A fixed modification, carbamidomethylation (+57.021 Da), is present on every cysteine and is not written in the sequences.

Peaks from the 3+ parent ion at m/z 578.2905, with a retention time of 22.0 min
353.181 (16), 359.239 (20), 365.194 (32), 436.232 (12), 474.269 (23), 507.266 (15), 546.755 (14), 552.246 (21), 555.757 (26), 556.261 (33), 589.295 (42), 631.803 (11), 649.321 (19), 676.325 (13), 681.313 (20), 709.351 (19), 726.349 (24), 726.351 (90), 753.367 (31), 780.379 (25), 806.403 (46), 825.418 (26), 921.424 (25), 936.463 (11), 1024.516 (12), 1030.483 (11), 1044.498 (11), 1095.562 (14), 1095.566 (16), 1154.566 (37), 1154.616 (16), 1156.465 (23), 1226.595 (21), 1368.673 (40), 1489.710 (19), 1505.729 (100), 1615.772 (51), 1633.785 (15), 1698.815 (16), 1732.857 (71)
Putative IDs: {"VQHAAMAAQVHDDIAR": "99%"}
Chemical formula: C72H117N25O23S; Calculated monoisotopic mass: 1731.8475 Da; Explained intensity: 65%; Bonds covered: 13 of 15; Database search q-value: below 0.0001; Protein: Type I secretion protein CdzA, transmembrane ATPase/peptidase (cdzA, A0A0H3C646); Position in protein: 605-620
Marked peaks:
353.181 16 n/a
359.239 20 y(3)+
365.194 32 b(3)+
436.232 12 b(4)+
474.269 23 y(4)+
507.266 15 b(5)+
546.755 14 n/a
552.246 21 n/a
555.757 26 n/a
556.261 33 n/a
589.295 42 y(5)+
631.803 11 n/a
649.321 19 y(12)++
676.325 13 y(13)-NH3++
681.313 20 n/a
709.351 19 b(7)+
726.349 24 n/a
726.351 90 y(6)+
753.367 31 y(14)++
780.379 25 b(8)+
806.403 46 n/a
825.418 26 y(7)+
921.424 25 n/a
936.463 11 y(8)-NH3+
1024.516 12 y(9)+
1030.483 11 n/a
1044.498 11 n/a
1095.562 14 y(10)+
1095.566 16 n/a
1154.566 37 n/a
1154.616 16 n/a
1156.465 23 n/a
1226.595 21 y(11)+
1368.673 40 y(13)+
1489.710 19 n/a
1505.729 100 y(14)+
1615.772 51 y(15)-H2O+
1633.785 15 y(15)+
1698.815 16 n/a
1732.857 71 p+

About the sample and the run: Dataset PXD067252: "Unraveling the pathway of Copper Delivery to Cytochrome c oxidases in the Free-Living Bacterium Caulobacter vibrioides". The sample was obtained from Caulobacter vibrioides NA1000. Sample conditions: strain: NA1000; material: whole cells. The sample was digested using trypsin. The data come from timsTOF Pro.